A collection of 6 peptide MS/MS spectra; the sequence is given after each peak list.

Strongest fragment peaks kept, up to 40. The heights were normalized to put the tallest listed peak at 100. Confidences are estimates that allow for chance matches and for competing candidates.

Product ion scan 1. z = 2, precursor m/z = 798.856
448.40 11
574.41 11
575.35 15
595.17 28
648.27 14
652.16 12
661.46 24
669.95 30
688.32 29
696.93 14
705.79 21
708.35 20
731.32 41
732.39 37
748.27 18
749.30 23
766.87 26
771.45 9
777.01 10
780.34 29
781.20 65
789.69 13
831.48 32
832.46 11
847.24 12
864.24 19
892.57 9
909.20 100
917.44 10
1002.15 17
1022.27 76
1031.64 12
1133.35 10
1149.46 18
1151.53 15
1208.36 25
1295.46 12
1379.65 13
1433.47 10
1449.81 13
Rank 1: VSDSGELNSLM[+15.9949]DDAK (0.99)
Monoisotopic mass: 1595.6985 Da
Intensity explained: 49%
Bond coverage: 11 of 14
Labelled peaks:
m/z 575.35: b6
m/z 595.17: y5
m/z 648.27: y12²⁺
m/z 688.32: b7
m/z 696.93: y13-H2O²⁺
m/z 705.79: y13²⁺
m/z 708.35: y6
m/z 749.30: y14²⁺
m/z 789.69: parent-H2O²⁺
m/z 909.20: y8
m/z 1022.27: y9
m/z 1149.46: b11
m/z 1151.53: y10
m/z 1208.36: y11
m/z 1295.46: y12
m/z 1379.65: b13
m/z 1433.47: b14-NH3

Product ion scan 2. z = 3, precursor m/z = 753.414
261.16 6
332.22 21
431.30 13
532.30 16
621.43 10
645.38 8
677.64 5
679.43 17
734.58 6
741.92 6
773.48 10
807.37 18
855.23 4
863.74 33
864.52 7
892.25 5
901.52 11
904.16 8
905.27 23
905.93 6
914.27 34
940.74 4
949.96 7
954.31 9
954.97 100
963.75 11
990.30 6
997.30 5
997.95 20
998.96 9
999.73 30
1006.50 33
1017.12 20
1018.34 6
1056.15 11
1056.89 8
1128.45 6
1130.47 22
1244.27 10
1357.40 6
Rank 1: VFLDSNDLLLNLQQLTVANK (0.99)
Monoisotopic mass: 2257.2318 Da
Intensity explained: 69%
Bond coverage: 11 of 19
Protein's organism: Oryza sativa
Labelled peaks:
m/z 261.16: y2
m/z 332.22: y3
m/z 431.30: y4
m/z 532.30: y5
m/z 621.43: y11²⁺
m/z 645.38: y6
m/z 679.43: b12²⁺
m/z 773.48: y7
m/z 807.37: b14²⁺
m/z 863.74: b15²⁺
m/z 901.52: y8
m/z 914.27: b16²⁺
m/z 949.96: y17²⁺
m/z 954.97: b17-H2O²⁺
m/z 997.95: y18-NH3²⁺ or y18-H2O²⁺
m/z 999.73: b18²⁺
m/z 1006.50: y18²⁺
m/z 1130.47: b10

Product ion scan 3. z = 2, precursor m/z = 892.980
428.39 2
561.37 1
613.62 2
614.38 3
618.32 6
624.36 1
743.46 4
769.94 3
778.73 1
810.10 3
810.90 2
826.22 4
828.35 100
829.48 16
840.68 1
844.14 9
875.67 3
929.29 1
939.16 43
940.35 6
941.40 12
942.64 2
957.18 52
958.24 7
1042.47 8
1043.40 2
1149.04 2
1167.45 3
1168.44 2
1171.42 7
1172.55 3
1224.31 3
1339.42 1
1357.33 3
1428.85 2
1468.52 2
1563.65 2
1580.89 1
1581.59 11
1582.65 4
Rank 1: DIQAWETIPLGPFLGK (0.99)
Monoisotopic mass: 1783.9509 Da
Intensity explained: 88%
Bond coverage: 8 of 15
Labelled peaks:
m/z 614.38: b5
m/z 618.32: y6
m/z 769.94: y14-H2O²⁺
m/z 826.22: b7-H2O
m/z 828.35: y8
m/z 829.48: y8 13C
m/z 844.14: b7
m/z 939.16: b8-H2O
m/z 941.40: y9
m/z 957.18: b8
m/z 958.24: b8 13C
m/z 1042.47: y10
m/z 1043.40: y10 13C
m/z 1167.45: b10
m/z 1168.44: b10 13C
m/z 1171.42: y11
m/z 1172.55: y11 13C
m/z 1224.31: b11
m/z 1468.52: b13
m/z 1563.65: b14-H2O
m/z 1581.59: b14
m/z 1582.65: b14 13C

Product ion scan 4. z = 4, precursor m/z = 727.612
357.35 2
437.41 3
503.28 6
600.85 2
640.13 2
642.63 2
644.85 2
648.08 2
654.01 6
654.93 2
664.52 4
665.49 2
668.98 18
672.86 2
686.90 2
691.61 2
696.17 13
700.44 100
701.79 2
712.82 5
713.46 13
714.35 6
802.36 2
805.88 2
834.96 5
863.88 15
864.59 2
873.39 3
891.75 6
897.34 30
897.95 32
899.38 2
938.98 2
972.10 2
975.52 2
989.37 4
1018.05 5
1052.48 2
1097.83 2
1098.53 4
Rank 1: GC[+57.0215]TSSQLALAWVHHQGSDVC[+57.0215]PIPGTTK (0.90)
Monoisotopic mass: 2906.3803 Da
Intensity explained: 28%
Bond coverage: 7 of 26
Protein's organism: Oryza sativa
Labelled peaks:
m/z 437.41: y8²⁺
m/z 503.28: y5
m/z 701.79: y19³⁺
m/z 713.46: y7
m/z 714.35: y7 13C
m/z 863.88: y24³⁺
m/z 873.39: y8
m/z 897.95: y25³⁺
m/z 989.37: b10
m/z 1018.05: b19²⁺

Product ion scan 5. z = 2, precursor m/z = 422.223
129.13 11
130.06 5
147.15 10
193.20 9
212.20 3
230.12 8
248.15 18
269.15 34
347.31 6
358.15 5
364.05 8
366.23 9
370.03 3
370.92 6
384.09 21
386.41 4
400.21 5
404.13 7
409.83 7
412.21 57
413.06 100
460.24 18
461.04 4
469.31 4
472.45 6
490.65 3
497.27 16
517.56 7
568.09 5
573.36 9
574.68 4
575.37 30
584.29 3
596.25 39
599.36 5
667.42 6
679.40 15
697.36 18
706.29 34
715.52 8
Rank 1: HMDIVTK (0.99)
Monoisotopic mass: 842.4320 Da
Intensity explained: 69%
Bond coverage: 6 of 6
Protein's organism: Oryza sativa
Labelled peaks:
m/z 129.13: y1-H2O
m/z 147.15: y1
m/z 230.12: y2-H2O
m/z 248.15: y2
m/z 269.15: b2
m/z 347.31: y3
m/z 366.23: b3-H2O
m/z 384.09: b3
m/z 413.06: parent-H2O²⁺
m/z 460.24: y4
m/z 469.31: a4
m/z 497.27: b4
m/z 575.37: y5
m/z 596.25: b5
m/z 679.40: b6-H2O
m/z 697.36: b6
m/z 706.29: y6

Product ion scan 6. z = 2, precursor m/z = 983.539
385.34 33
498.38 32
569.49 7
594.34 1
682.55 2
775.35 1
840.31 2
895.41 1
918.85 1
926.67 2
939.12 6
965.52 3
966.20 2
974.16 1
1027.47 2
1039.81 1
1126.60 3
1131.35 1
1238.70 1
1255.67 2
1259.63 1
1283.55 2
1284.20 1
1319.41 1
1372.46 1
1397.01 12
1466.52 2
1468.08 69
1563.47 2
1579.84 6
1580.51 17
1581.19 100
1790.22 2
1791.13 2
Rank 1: [+42.0106]-AATVAEALAVTDELALPLR (0.90)
Monoisotopic mass: 1965.0783 Da
Intensity explained: 26%
Bond coverage: 6 of 18
Labelled peaks:
m/z 385.34: y3 or b4
m/z 498.38: y4
m/z 569.49: y5
m/z 682.55: y6
m/z 840.31: b9
m/z 926.67: y8
m/z 1027.47: y9
m/z 1126.60: y10

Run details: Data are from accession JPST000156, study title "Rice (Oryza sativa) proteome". The specimen is from Oryza sativa. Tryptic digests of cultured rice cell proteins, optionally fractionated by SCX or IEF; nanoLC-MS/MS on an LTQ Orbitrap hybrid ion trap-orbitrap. Cleaved with trypsin. For these measurements the instrument was LTQ Orbitrap. Fragments were measured at unit resolution, so match them within 0.5 m/z.